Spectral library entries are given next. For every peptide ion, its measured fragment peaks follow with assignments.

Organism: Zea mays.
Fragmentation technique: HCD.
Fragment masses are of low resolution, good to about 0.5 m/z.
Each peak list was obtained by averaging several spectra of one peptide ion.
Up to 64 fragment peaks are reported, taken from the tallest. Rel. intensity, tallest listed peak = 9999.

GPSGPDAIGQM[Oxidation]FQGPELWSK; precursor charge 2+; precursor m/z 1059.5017
127.17; 1040 <a2> | 129.08; 1885 <y1-H2O> | 147.07; 904 <y1> | 155.05; 1030 <b2> | 159.08; 1145 <W immonium>
171.12; 1480 | 175.20; 1621 | 185.13; 874 | 197.11; 879 | 225.12; 838
227.10; 1206 | 228.10; 1636 | 234.04; 1967 <y2> | 242.10; 1169 <b3> | 270.02; 1167
284.10; 1462 | 299.13; 995 <b4> | 326.06; 1055 | 340.11; 984 | 341.17; 1537
397.09; 940 | 398.24; 1121 | 414.24; 2316 | 420.20; 2211 <y3> | 426.12; 970
428.25; 893 | 454.08; 1239 | 493.12; 1523 <b6-H2O> | 511.22; 1536 <b6> | 533.23; 1010 <y4>
564.21; 1417 <b7-H2O> | 582.16; 1209 <b7> | 645.28; 4193 <y5-NH3> | 646.18; 871 <y5-NH3 iso1> | 667.25; 861 <a8>
677.26; 1121 <b8-H2O> | 690.26; 882 | 695.21; 1652 <b8> | 758.41; 1451 | 759.36; 1832 <y6>
816.31; 2538 <y7> | 817.28; 960 <y7 iso1> | 829.40; 1645 | 847.22; 1948 | 848.05; 1483
861.62; 967 | 874.40; 1129 | 978.44; 1428 | 987.51; 1291 | 1027.69; 2775
1043.47; 1019 | 1050.79; 3180 <parent-H2O++> | 1091.51; 1267 <y9> | 1140.60; 9999 | 1141.56; 3371
1238.60; 847 <y10> | 1277.68; 1748 | 1359.66; 1456 <b14> | 1360.68; 1407 <b14 iso1> | 1378.75; 1485
1423.65; 1958 <y12> | 1424.61; 1335 <y12 iso1> | 1473.76; 984 | 1607.79; 1188 <y14>
Match confidence: high, 99%